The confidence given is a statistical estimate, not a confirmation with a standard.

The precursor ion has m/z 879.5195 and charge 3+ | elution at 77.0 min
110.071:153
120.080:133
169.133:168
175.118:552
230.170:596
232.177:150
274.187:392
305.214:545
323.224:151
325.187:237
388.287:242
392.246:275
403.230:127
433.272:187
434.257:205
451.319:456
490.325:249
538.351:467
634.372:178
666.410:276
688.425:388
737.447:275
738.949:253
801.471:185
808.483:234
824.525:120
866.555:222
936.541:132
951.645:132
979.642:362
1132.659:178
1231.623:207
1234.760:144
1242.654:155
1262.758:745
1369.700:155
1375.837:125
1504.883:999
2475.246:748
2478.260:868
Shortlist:
  (tmtpro)-EK(tmtpro)LPGELEPVQAAQSK(tmtpro)	99%
Modified residues: a TMTpro tag on the N-terminus, a TMTpro tag on K2 and a TMTpro tag on K16
Elemental formula: C99[13C]21H201N23[15N]6O35
Monoisotopic mass: 2635.5367 Da
Precursor error: +0.0 ppm
Explained intensity: 53%
Backbone bonds with an ion: 13 of 15
Protein match: Eukaryotic translation initiation factor 3 subunit G (Eif3g, Q9Z1D1)
Organism: Mus musculus
Residues whose order the peaks leave open: P4-E6
Identified fragments: {"cleaved tag": 305.21, "internal PVQ": 325.19, "b1": 434.26, "y1": 451.32, "b3++": 490.33, "y2": 538.35, "y3": 666.41, "b7++": 688.43, "y4": 737.45, "b9++": 801.47, "y5": 808.48, "b2": 866.56, "y6": 936.54, "a3": 951.65, "b3": 979.64, "y8": 1132.66, "a6": 1234.76, "b6": 1262.76, "b7": 1375.84, "b8": 1504.88}

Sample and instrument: Origin (species): Mus musculus. The protease used was trypsin. The instrument used was Orbitrap Fusion Lumos.